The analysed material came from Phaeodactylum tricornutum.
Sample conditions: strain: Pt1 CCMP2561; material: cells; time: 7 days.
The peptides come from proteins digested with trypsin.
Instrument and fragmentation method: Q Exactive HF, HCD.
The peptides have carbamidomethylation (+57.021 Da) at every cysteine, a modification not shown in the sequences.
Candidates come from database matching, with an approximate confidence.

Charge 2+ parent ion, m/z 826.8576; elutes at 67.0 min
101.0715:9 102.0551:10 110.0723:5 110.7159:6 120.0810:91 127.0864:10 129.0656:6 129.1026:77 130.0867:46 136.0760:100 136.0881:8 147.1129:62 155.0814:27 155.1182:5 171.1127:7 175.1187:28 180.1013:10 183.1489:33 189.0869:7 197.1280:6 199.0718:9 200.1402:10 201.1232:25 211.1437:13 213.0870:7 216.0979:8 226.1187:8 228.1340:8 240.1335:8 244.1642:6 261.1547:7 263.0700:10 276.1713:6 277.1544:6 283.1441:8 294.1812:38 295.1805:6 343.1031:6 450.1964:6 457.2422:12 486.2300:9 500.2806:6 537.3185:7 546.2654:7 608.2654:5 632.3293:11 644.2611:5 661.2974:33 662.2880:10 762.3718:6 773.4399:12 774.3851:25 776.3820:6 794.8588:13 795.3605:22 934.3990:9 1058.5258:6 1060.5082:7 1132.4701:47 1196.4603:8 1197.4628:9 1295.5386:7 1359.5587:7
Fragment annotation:
147.1129  y(1) +K
294.1812  y(2) +F
457.2422  y(3) +Y
546.2654  b(4)
661.2974  b(5) +D
774.3851  b(6) +L
934.3990  b(7) +C
1196.4603  b(9) +M[+15.9949]D
1359.5587  b(10) +Y
129.1026  y(1)-H2O
130.0867  y(1)-NH3
276.1713  y(2)-H2O
277.1544  y(2)-NH3
644.2611  b(5)-NH3
1132.4701  b(9)-CH4SO
1295.5386  b(10)-CH4SO
794.8588  precursor-CH4SO(2+)
263.0700  internal M[+15.9949]D
102.0551  immonium E
120.0810  immonium F
136.0760  immonium Y
795.3605  precursor-CH4SO(2+) iso1
1197.4628  b(9) iso1
Candidate sequences:
* [+42.0106]-ARFEDLCM[+15.9949]DYFK - 80%
* something else - 20%
Measured neutral mass: 1651.701 Da